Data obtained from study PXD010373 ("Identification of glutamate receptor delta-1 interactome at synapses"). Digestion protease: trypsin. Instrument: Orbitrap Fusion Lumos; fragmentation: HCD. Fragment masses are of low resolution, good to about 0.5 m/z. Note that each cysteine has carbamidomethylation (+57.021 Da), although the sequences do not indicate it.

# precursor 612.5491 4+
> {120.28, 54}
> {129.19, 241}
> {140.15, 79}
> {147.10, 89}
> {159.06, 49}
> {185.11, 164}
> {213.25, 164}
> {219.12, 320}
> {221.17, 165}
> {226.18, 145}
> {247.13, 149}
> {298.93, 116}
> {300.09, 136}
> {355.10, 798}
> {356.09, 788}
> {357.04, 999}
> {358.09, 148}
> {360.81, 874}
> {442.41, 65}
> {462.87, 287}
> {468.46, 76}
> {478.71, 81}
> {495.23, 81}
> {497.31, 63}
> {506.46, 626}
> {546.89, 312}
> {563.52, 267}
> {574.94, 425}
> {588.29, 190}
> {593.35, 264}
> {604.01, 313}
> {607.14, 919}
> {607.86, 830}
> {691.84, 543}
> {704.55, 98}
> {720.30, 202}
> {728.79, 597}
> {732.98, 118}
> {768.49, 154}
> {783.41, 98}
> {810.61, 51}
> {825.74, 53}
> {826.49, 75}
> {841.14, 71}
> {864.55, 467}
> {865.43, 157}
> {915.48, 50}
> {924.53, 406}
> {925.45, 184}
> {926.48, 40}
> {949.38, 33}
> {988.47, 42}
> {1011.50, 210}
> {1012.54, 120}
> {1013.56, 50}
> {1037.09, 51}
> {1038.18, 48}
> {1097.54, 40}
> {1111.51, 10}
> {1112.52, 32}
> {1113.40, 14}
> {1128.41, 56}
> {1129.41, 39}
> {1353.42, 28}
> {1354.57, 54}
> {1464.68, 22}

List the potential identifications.
#1 VFQPKPEDHEKYGGDPQNPHK - confident, 99%

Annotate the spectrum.
y1 147.10; y4 495.23; y6 720.30; y6 2+ 360.81; y9 949.38; y10 1112.52; y16 2+ 924.53; y17 2+ 988.47; y18 2+ 1037.09; y18 3+ 691.84; y20 3+ 783.41; b2 247.13; b7 826.49; b10 2+ 604.01; b15 2+ 864.55; y1-H2O 129.19; y16-H2O 2+ 915.48; a2 219.12; immonium F 120.28; y10 13C 1113.40

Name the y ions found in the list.
y1, y4, y6, y9, y10, y16, y17, y18 and y20.